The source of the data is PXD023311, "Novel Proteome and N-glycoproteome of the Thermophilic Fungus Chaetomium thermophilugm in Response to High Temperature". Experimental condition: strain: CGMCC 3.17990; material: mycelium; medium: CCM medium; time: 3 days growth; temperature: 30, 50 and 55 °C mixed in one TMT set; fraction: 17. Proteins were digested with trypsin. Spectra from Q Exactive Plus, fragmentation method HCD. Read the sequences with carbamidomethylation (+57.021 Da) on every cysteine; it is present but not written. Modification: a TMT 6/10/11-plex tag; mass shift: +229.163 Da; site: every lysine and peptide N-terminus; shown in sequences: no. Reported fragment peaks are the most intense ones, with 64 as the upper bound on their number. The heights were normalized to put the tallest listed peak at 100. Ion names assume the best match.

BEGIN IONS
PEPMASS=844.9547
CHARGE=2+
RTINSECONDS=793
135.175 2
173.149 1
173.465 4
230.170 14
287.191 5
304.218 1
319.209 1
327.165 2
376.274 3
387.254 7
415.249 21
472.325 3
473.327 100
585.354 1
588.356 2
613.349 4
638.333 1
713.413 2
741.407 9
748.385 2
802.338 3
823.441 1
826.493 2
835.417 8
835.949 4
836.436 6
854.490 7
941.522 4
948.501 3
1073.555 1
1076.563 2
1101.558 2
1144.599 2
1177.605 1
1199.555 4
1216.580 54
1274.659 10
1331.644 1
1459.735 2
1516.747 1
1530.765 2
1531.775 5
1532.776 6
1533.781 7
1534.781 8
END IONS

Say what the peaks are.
[(230.170, "cleaved tag"), (287.191, "b(1)"), (327.165, "int. QPT"), (376.274, "y(1)"), (387.254, "a(2)"), (415.249, "b(2)"), (473.327, "y(2)"), (585.354, "a(4)"), (588.356, "y(3)"), (613.349, "b(4)"), (713.413, "a(5)"), (741.407, "b(5)"), (748.385, "y(4)"), (826.493, "a(6)"), (835.417, "y(5)"), (835.949, "prec-H2O 2+"), (836.436, "prec-NH3 2+"), (854.490, "b(6)"), (941.522, "b(7)"), (948.501, "y(6)"), (1073.555, "a(8)"), (1076.563, "y(7)"), (1101.558, "b(8)"), (1177.605, "y(8)"), (1199.555, "b(9)-NH3"), (1216.580, "b(9)"), (1274.659, "y(9)")]

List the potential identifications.
GQPTQLSCDPK (99%)